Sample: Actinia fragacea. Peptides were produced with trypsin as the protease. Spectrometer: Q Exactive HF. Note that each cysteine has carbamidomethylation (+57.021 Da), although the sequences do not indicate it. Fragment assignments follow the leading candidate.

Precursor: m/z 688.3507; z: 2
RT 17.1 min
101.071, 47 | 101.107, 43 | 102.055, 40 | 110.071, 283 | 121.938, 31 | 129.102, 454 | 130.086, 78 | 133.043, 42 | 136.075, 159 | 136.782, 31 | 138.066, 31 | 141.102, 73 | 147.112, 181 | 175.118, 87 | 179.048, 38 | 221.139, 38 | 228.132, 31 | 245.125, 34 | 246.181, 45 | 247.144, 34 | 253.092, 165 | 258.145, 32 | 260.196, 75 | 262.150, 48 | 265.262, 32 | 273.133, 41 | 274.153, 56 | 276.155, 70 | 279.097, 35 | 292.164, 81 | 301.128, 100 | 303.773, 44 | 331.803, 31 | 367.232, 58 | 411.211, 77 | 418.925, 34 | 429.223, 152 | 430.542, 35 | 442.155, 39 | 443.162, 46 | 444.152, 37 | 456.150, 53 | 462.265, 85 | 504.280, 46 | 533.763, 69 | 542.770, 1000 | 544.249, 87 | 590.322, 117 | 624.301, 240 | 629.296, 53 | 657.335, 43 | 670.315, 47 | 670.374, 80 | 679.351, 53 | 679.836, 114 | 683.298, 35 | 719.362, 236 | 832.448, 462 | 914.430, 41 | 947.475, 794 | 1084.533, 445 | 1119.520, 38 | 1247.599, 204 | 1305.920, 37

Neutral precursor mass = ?
Mass (neutral) 1374.687 Da, computed as (m/z − 1.00728) × 2.

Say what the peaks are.
y1+ at 175.12, y2+ at 262.15, y4+ at 462.27, y5+ at 590.32, y6+ at 719.36, y7+ at 832.45, y8+ at 947.48, y9+ at 1084.53, y9++ at 542.77, y10+ at 1247.60, y10++ at 624.30, b2+ at 292.16, b3+ at 429.22, b4+ at 544.25, b5+ at 657.34, b7+ at 914.43, y2-NH3+ at 245.13, y9-H2O++ at 533.76, b2-H2O+ at 274.15, b3-H2O+ at 411.21, a1+ at 101.11, p-NH3++ at 679.84, internal HD at 253.09, internal YH-CO at 273.13, internal YH at 301.13, imm. Q at 101.07, imm. E at 102.06, imm. H at 110.07, imm. Y at 136.08

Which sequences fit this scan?
KYHDLEQSLSR
ID confidence: 99%

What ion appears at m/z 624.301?
m/z 624.301, ion y10++, the last 10 residues (YHDLEQSLSR), charge 2+.

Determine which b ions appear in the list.
b2, b3, b4, b5 and b7.

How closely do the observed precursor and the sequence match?
Referenced to the computed m/z of 688.3519, the error is -1.7 ppm.